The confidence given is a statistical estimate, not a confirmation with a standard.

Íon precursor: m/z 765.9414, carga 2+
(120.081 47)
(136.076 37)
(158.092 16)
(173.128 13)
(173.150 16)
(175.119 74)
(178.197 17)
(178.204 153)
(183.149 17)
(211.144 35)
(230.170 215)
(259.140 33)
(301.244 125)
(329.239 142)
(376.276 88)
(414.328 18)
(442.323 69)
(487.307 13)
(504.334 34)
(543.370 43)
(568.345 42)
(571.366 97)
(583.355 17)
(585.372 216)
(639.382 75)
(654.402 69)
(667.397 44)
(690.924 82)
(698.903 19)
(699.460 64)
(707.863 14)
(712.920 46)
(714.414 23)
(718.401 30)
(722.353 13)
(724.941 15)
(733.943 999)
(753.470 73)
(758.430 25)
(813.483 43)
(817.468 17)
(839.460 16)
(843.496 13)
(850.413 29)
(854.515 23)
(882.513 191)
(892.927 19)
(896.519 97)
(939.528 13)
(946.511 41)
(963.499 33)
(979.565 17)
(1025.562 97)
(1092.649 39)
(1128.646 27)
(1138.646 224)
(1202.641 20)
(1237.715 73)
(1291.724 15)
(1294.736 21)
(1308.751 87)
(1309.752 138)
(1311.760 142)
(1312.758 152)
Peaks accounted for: 175.119 y1, 585.372 y5, 714.414 y6, 813.483 y7, 1202.641 y10, 329.239 b1, 442.323 b2, 571.366 b3, 718.401 b4, 817.468 b5, 946.511 b6, 158.092 y1-NH3, 259.140 y2-NH3, 568.345 y5-NH3, 896.519 y8-CH4SO, 654.402 b4-CH4SO, 753.470 b5-CH4SO, 882.513 b6-CH4SO, 979.565 b7-CH4SO, 1025.562 b7-H2O, 1092.649 b8-CH4SO, 1138.646 b8-H2O, 1237.715 b9-H2O, 301.244 a1, 414.328 a2, 543.370 a3, 733.943 precursor-CH4SO(2+), 230.170 intact tag
Match: (+229.16)-VLEM(+15.99)VEPLVTR - very strong
Chemical formula: C65[13C]4H120N15[15N]O20S | Mass error: -0.5 ppm | Cleavages seen: 7 of 10 | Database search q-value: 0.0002 | Species: Mus musculus | Precursor neutral mass: 1529.868 Da

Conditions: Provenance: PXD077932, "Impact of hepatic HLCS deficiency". Species of origin: Mus musculus. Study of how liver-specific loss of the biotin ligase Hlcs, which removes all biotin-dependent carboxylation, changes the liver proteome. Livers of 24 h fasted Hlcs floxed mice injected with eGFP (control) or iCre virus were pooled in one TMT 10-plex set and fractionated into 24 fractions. Experimental condition: run type: fraction series; material: liver; genotype: Hlcs floxed; time: 24 h fasted; tmt mix: eGFP-injected control and iCre-injected Hlcs liver knockout; fraction: 1. Protease for the digest: trypsin. Mass spectrometer Orbitrap Fusion Lumos, fragmentation HCD.